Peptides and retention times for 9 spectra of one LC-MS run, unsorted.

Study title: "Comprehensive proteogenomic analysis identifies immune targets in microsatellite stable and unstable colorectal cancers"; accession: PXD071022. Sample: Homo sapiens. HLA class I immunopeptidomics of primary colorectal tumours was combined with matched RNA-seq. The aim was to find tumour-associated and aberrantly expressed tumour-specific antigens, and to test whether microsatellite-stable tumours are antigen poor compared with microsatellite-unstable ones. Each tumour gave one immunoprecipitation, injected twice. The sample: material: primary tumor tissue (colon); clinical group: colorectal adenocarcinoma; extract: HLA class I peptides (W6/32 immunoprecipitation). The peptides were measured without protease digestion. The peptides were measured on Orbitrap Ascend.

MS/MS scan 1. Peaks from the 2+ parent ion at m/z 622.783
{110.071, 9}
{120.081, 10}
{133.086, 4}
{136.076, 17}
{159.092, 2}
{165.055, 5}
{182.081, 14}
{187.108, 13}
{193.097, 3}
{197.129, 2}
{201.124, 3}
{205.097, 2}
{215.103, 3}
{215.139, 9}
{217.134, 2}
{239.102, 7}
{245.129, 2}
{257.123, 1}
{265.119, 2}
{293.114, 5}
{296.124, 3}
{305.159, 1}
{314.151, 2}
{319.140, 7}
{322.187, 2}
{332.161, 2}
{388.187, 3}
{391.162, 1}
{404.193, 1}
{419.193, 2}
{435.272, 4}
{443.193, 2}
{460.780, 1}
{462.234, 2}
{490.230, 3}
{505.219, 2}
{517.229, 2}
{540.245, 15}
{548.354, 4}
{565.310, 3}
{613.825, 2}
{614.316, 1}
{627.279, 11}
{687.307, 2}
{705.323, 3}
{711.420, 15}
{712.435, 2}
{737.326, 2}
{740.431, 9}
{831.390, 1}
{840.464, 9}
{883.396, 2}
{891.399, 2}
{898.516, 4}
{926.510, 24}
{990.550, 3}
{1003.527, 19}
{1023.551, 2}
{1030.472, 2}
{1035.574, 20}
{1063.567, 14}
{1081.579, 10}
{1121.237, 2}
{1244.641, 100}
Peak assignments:
182.08 y1+
239.10 y2+
296.12 y3+
443.19 y4+
540.25 y5+
627.28 y6+
883.40 y9+
1030.47 y10+
215.10 b2+
419.19 b4+
490.23 b5+
705.32 b7+
737.33 y7-H2O+
687.31 b7-H2O+
187.11 a2+
462.23 a5+
257.12 internal-GAQ
314.15 internal-SPF-H2O
332.16 internal-SPF
404.19 internal-FGAQ
120.08 Imm-F
136.08 Imm-Y
Candidates, best first:
1) DVFGAQSPFGGY (0.99)
Likely also present: EIYEYIIFR, 2+, precursor 623.33. Ions: y2+ 322.19, y3+ 435.27, y4+ 548.35, y5+ 711.42, y6+ 840.46, y7+ 1003.53
tR = 106.0 min

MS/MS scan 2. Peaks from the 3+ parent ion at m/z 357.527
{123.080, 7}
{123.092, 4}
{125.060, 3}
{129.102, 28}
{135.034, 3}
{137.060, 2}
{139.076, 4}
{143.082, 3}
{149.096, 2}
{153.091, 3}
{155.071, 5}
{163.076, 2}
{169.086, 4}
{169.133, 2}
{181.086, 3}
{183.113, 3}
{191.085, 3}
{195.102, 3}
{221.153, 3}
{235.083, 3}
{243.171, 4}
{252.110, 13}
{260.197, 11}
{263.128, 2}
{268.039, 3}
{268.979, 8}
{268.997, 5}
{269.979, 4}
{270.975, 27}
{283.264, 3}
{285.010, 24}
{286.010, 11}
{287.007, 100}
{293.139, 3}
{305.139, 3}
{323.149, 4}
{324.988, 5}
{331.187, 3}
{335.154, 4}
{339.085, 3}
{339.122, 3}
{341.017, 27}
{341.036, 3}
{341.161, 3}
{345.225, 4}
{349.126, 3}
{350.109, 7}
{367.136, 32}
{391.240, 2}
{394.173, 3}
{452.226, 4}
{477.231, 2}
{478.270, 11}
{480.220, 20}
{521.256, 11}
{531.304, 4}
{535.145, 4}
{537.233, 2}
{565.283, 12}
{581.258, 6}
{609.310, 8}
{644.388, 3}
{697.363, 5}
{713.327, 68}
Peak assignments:
260.20 y2+
391.24 y3+
478.27 y4+
252.11 b2+
367.14 b3+
480.22 b4+
243.17 y2-NH3+
235.08 b2-NH3+
349.13 b3-H2O+
350.11 b3-NH3+
452.23 a4+
Candidates, best first:
1) NHDIISMKL (0.99)
tR = 72.2 min

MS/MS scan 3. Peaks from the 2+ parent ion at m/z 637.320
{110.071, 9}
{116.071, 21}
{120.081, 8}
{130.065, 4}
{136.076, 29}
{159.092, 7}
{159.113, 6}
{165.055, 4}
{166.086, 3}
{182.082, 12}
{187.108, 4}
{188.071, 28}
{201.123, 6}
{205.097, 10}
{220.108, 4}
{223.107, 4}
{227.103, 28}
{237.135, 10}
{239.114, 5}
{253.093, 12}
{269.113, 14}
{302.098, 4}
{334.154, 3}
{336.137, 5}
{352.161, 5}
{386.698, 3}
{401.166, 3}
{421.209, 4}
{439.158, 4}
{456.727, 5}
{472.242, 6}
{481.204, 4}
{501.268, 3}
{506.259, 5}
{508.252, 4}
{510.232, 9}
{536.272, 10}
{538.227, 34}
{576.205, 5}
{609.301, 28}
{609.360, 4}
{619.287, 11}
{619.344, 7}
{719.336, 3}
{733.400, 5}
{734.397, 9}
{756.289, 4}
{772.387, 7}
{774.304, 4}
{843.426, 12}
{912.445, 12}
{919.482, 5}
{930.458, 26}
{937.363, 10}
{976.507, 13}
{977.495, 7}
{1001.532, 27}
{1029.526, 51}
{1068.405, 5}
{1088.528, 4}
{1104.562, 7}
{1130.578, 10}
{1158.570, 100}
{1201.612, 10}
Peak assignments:
116.07 y1+
772.39 b6+
386.70 b6++
843.43 b7+
930.46 b8+
1029.53 b9+
1158.57 b10+
227.10 y2-H2O+
912.45 b8-H2O+
456.73 b8-H2O++
506.26 b9-H2O++
1001.53 a9+
1130.58 a10+
120.08 Imm-F
159.09 Imm-W
Candidates, best first:
1) APNRFWASVEP (0.99)
tR = 84.5 min

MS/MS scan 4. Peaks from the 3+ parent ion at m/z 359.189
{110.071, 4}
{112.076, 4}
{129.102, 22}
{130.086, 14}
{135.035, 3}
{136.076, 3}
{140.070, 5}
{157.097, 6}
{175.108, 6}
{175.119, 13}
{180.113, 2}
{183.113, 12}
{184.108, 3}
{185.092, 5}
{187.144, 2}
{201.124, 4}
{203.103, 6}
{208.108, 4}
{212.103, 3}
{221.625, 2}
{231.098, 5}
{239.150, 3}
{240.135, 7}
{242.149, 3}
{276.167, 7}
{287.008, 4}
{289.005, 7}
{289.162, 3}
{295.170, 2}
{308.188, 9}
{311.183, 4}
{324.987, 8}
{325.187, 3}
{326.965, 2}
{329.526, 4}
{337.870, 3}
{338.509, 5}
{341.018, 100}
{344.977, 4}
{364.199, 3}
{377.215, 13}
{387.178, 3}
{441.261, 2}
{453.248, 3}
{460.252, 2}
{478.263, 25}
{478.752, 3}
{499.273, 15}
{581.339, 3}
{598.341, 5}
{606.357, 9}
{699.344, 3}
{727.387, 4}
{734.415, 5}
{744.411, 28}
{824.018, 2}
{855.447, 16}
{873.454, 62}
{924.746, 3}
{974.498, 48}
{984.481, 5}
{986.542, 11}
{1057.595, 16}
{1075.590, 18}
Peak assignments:
175.12 y1+
289.16 y2+
308.19 y5++
744.41 y6+
873.45 y7+
974.50 y8+
203.10 b2+
499.27 y4-NH3+
598.34 y5-NH3+
727.39 y6-NH3+
364.20 y6-NH3++
855.45 y7-H2O+
478.75 y8-H2O++
185.09 b2-H2O+
175.11 a2+
Candidates, best first:
1) TTEEVARNR (0.99)
Likely also present: QTIQKTTTR, 3+, precursor 359.54. Ions: y2+ 276.17, y3+ 377.22, y4+ 478.26, y5+ 606.36, y6+ 734.42
tR = 10.7 min

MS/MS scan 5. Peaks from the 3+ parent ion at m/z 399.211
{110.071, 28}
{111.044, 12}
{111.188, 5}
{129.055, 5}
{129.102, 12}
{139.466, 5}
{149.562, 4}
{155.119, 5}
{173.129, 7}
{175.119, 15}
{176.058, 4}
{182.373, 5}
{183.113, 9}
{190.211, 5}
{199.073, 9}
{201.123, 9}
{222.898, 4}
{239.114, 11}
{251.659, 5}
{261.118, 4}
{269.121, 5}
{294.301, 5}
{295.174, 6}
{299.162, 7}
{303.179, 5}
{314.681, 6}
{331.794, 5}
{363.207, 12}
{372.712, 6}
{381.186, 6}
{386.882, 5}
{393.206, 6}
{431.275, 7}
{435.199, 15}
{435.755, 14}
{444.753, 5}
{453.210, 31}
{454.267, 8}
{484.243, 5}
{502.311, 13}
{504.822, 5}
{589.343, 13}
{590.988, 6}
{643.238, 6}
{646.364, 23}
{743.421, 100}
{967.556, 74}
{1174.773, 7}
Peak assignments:
175.12 y1+
303.18 y2+
431.28 y3+
502.31 y4+
251.66 y4++
589.34 y5+
295.17 y5++
646.36 y6+
743.42 y7+
239.11 b2+
453.21 b4+
314.68 y6-H2O++
363.21 y7-H2O++
435.20 b4-H2O+
393.21 precursor-H2O+++
173.13 internal-TV-CO
183.11 internal-TV-H2O
201.12 internal-TV
110.07 Imm-H
Candidates, best first:
1) HTVDPGSAKQR (0.99)
tR = 9.9 min

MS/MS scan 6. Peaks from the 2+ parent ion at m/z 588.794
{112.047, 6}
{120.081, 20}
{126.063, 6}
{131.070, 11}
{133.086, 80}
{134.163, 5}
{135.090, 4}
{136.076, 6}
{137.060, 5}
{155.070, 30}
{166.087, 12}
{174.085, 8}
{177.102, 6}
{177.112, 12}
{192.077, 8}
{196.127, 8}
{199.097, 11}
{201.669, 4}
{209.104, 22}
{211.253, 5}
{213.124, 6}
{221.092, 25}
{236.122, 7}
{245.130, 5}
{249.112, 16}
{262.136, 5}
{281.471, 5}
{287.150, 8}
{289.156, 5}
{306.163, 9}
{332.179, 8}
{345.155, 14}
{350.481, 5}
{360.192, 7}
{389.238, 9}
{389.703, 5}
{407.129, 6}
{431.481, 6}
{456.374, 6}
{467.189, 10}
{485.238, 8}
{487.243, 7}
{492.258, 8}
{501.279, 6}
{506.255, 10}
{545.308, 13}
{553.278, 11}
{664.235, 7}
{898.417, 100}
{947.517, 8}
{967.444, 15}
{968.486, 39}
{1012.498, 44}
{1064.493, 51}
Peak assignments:
166.09 y1+
968.49 y7+
553.28 y8++
209.10 b2+
898.42 b7+
506.26 b8++
120.08 Imm-F
Candidates, best first:
1) AHFREQELF (0.98)
tR = 64.7 min

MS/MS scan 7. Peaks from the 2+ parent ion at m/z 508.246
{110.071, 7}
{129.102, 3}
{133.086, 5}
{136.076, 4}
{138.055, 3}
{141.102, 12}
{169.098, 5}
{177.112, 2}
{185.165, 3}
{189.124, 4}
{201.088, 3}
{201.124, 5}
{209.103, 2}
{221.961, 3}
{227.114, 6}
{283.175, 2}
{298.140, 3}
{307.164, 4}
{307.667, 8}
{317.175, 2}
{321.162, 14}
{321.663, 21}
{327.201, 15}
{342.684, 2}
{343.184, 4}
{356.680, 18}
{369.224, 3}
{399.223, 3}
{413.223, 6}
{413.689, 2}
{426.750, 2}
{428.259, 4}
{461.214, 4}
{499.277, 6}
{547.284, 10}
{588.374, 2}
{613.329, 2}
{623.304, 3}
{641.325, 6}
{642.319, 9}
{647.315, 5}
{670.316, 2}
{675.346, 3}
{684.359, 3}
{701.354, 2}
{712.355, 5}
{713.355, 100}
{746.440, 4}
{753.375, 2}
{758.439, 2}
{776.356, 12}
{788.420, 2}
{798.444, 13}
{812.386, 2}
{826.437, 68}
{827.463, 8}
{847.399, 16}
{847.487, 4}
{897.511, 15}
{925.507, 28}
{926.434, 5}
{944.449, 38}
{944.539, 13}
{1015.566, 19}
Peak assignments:
227.11 y2+
461.21 y4+
647.32 y6+
776.36 y7+
847.40 y8+
944.45 y9+
169.10 b2+
926.43 b9+
209.10 y2-H2O+
141.10 a2+
110.07 Imm-H
136.08 Imm-Y
Candidates, best first:
1) APAESVAYHA (0.99)
tR = 33.9 min

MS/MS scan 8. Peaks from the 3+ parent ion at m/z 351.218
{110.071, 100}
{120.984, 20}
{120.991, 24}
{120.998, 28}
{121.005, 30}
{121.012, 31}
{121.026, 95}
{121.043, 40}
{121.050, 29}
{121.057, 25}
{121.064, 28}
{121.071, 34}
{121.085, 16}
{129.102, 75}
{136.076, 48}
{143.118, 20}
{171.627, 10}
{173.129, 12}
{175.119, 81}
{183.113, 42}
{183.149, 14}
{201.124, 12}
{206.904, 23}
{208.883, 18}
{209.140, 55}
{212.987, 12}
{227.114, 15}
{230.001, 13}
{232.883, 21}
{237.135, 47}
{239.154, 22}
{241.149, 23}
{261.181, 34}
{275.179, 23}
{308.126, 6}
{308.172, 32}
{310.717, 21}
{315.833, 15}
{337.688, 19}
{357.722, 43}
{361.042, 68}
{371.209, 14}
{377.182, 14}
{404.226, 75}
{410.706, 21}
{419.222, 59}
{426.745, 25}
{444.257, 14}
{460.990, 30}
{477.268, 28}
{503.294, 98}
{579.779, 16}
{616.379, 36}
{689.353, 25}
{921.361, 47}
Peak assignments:
175.12 y1+
404.23 y3+
503.29 y4+
616.38 y5+
237.14 b2+
308.17 b3+
275.18 b5++
209.14 a2+
110.07 Imm-H
Candidates, best first:
1) HVAKIVTQR (0.95)
2) VAHKLVASAR (0.05)
tR = 15.4 min

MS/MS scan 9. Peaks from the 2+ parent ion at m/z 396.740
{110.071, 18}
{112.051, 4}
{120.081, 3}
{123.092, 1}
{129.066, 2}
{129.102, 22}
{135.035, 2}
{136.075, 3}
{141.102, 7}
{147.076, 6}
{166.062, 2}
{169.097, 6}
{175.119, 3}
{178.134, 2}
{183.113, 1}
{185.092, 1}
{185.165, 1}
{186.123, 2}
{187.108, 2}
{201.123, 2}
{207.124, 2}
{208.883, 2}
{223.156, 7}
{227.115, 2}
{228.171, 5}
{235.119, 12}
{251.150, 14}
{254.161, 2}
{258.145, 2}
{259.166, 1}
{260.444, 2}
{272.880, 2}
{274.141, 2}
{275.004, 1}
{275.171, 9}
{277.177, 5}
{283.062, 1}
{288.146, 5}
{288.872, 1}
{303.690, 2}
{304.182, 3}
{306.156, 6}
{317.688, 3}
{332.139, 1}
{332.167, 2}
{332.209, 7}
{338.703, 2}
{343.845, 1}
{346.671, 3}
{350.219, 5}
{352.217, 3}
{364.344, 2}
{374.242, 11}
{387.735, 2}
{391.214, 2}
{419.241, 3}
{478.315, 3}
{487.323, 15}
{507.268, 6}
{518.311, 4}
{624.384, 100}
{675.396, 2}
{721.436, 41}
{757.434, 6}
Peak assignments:
147.08 y2+
275.17 y3+
374.24 y4+
487.32 y5+
624.38 y6+
721.44 y7+
169.10 b2+
306.16 b3+
419.24 b4+
518.31 b5+
352.22 b7++
129.07 y2-H2O+
258.15 y3-NH3+
304.18 y6-NH3++
288.15 b3-H2O+
141.10 a2+
387.74 precursor-H2O++
186.12 internal-KG
207.12 internal-PH-CO
223.16 internal-HL-CO
228.17 internal-VK
235.12 internal-PH
251.15 internal-HL
350.22 internal-HLV
478.32 internal-HLVK
110.07 Imm-H
Candidates, best first:
1) APHLVKGA (0.99)
tR = 21.0 min